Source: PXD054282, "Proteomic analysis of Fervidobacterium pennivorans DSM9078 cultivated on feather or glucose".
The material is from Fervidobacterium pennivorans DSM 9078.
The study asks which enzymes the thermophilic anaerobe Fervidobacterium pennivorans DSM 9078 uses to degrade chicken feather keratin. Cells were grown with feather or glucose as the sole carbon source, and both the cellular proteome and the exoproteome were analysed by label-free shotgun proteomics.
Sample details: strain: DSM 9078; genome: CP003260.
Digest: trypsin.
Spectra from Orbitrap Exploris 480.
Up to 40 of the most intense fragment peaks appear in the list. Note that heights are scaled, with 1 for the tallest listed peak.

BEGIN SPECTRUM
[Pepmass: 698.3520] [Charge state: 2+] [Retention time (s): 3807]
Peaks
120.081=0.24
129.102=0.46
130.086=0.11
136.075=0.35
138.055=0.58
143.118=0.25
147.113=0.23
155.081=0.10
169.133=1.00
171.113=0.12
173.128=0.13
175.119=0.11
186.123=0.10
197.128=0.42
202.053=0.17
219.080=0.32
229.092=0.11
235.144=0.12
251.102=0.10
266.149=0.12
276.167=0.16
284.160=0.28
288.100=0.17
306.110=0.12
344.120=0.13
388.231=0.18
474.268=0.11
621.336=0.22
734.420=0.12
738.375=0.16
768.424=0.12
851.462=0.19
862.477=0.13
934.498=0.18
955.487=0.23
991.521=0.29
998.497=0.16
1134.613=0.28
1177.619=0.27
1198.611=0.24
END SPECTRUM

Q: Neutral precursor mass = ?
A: The calculation (m/z − 1.00728) × 2 returns 1394.689 Da.

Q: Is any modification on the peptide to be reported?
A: Yes, oxidation on M2.

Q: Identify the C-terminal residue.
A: The residue is lysine (K).

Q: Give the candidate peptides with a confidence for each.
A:
#1 AM[+15.9949]SVEQIFNNVK: 0.99

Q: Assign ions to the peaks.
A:
| m/z | ion |
|---|---|
| 129.102 | y1-H2O |
| 219.080 | b2 |
| 991.521 | y8 |
| 1177.619 | y10 |
| 120.081 | imm(F) |
| 147.113 | y1 |
| 621.336 | y5 |
| 288.100 | b3-H2O |
| 862.477 | y7 |
| 734.420 | y6 |
| 306.110 | b3 |
| 474.268 | y4 |
| 130.086 | y1-NH3 |
| 155.081 | b2-CH4SO |

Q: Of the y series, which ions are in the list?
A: y1, y4, y5, y6, y7, y8 and y10.

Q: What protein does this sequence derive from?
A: Metal-dependent carboxypeptidase (Ferpe_0864, H9UBT5), residues 157 to 168.